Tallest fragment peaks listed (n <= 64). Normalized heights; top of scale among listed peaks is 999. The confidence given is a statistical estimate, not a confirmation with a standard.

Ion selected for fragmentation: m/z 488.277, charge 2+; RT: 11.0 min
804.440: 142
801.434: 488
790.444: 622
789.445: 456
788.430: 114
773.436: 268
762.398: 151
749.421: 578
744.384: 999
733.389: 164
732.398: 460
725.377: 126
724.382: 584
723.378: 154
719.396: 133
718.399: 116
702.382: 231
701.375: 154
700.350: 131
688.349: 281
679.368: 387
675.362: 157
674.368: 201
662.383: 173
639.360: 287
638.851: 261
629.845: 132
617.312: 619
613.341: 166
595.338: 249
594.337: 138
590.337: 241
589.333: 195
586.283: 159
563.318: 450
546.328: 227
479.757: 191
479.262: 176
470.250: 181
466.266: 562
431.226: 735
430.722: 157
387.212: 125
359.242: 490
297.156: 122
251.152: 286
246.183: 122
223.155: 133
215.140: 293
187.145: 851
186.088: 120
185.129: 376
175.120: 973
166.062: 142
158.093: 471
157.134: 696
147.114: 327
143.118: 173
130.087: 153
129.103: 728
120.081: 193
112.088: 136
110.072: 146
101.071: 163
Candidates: {"TIMRDAIR": "80%", "something else": "20%"}
Assigned peaks: y6-NH3 (744.384) | y1 (175.120) | a2 (187.145) | b5 (617.312) | y3 (359.242) | b7 (801.434) | y1-NH3 (158.093) | b2 (215.140) | b6 (688.349) | a7 (773.436) | y5-NH3 (613.341) | immonium R-NH3 (112.088)

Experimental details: Sampled organism(s): Acididesulfobacillus acetoxydans. Experimental condition: strain: DSM 29876; material: cells; medium: anoxic basal medium with glycerol and yeast extract; time: mid-exponential phase; treatment: sulfate as electron acceptor (20 mM sulfate). The proteins were cleaved with trypsin. Tandem mass spectra were obtained on Orbitrap Exploris 480 by means of HCD fragmentation.